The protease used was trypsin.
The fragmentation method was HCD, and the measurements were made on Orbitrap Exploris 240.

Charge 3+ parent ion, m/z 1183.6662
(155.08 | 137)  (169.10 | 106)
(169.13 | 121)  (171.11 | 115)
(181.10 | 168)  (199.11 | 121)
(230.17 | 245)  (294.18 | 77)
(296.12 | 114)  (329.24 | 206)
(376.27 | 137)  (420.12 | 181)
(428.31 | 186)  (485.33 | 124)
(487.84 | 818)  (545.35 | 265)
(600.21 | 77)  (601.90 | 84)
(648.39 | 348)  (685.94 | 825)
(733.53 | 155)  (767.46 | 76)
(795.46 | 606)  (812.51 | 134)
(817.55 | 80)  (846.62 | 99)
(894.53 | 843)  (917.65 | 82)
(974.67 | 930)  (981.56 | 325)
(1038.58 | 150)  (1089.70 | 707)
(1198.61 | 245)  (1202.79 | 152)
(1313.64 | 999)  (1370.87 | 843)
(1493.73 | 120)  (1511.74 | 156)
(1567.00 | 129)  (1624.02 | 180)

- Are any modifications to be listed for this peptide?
  Modified: yes (a TMT 6/10/11-plex tag on the N-terminus, carbamidomethylation on C9, deamidation on N23, a TMT 6/10/11-plex tag on K27 and a TMT 6/10/11-plex tag on K28).

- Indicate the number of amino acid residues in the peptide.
  It contains 28 residues.

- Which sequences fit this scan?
  [+229.1629]-VVGYFVSGC[+57.0215]DPTIMGIGPVPAIN[+0.9840]GALK[+229.1629]K[+229.1629]
Certainty: 99%

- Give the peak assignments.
  376.27 -> y1 | 733.53 -> y2 | 846.62 -> y3 | 917.65 -> y4 | 974.67 -> y5 | 487.84 -> y5²⁺ | 1089.70 -> y6 | 545.35 -> y6²⁺ | 1202.79 -> y7 | 601.90 -> y7²⁺ | 1370.87 -> y9 | 685.94 -> y9²⁺ | 1567.00 -> y11 | 1624.02 -> y12 | 812.51 -> y12²⁺ | 329.24 -> b1 | 428.31 -> b2 | 485.33 -> b3 | 648.39 -> b4 | 795.46 -> b5 | 894.53 -> b6 | 981.56 -> b7 | 1038.58 -> b8 | 1198.61 -> b9 | 1313.64 -> b10 | 1511.74 -> b12 | 1493.73 -> b12-H2O | 767.46 -> a5 | 155.08 -> internal GP | 169.10 -> internal PA | 171.11 -> internal GI | 181.10 -> internal PT-H2O | 199.11 -> internal PT | 294.18 -> internal PVP | 420.12 -> internal SGC[+57.0215]D | 230.17 -> whole tag